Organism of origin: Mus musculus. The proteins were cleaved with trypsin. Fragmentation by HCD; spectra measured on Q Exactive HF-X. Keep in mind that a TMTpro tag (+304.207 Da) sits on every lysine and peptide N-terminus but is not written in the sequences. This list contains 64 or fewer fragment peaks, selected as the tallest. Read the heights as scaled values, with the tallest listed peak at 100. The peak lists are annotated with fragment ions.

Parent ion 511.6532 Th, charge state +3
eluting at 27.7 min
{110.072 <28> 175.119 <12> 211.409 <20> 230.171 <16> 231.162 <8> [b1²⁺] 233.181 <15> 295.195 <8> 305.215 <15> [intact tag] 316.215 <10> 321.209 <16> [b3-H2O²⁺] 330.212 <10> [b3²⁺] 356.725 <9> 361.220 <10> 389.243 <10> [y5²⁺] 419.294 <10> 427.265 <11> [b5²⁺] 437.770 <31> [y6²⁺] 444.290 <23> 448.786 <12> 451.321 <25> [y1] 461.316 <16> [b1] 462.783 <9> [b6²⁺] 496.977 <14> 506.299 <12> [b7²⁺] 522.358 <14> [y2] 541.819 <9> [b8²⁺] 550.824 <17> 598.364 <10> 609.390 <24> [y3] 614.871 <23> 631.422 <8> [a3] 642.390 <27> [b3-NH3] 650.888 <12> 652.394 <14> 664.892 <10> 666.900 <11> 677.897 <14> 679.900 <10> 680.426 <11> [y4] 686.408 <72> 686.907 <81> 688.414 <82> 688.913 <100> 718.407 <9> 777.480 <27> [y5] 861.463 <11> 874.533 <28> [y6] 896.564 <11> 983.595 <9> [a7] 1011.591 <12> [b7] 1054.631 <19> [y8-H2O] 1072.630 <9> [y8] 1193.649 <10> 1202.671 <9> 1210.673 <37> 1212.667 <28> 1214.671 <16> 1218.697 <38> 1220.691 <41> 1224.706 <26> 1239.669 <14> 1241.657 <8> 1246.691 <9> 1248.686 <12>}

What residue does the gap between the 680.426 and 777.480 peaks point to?
A difference of 97.054 is observed; it matches proline (P), residue mass 97.053.

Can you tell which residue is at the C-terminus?
The residue is lysine (K).

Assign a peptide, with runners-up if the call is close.
RPTPPASAK
Estimated confidence: 0.99

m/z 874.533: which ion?
The ion y6 accounts for m/z 874.533: the last 6 residues (PPASAK), charge 1+.

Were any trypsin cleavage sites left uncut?
Count: 0.